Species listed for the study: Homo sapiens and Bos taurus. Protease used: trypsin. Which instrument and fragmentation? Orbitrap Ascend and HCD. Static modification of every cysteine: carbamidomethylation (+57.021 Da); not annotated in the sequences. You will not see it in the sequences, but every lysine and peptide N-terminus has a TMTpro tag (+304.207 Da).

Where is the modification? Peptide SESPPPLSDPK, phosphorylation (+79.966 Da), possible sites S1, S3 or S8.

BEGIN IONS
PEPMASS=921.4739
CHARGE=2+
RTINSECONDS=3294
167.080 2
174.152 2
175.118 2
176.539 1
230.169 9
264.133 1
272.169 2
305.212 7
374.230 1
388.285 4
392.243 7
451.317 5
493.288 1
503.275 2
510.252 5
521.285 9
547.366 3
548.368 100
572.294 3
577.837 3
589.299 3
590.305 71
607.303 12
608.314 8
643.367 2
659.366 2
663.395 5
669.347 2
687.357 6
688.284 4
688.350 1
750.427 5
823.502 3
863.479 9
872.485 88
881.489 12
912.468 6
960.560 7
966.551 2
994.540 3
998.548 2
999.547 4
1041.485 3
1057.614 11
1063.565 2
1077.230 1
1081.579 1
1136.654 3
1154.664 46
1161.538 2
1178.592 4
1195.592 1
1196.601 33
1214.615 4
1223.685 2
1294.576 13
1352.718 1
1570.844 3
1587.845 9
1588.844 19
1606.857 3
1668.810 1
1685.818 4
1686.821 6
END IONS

Evidence: b1 at 392.243 and b2 at 521.285. Fits S3. Does not fit S1. On the basis of y6 at 960.560, y7 at 1057.614 and y8 at 1154.664, the site that fits is S3, not S8. With the modification at S3, the peptide reads SES[Phospho]PPPLSDPK.

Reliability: 99%
Annotation:
y1: 451.317
y2: 548.368
y3: 663.395
y4: 750.427
y6: 960.560
y7: 1057.614
y8: 1154.664
y8++: 577.837
b1: 392.243
b2: 521.285
b3: 688.284
b9: 1294.576
y8-H2O: 1136.654
y9-H3PO4: 1223.685
y10-H3PO4: 1352.718
b2-H2O: 503.275
b3-H3PO4: 590.305
b4-H3PO4: 687.357
b7-H3PO4: 994.540
b8-H3PO4: 1081.579
b8-H2O: 1161.538
b9-H3PO4: 1196.601
a2: 493.288
precursor-H3PO4++: 872.485
precursor-H2O++: 912.468
int. PPLSD: 510.252
int. PPPLSD: 607.303
cleaved tag: 305.212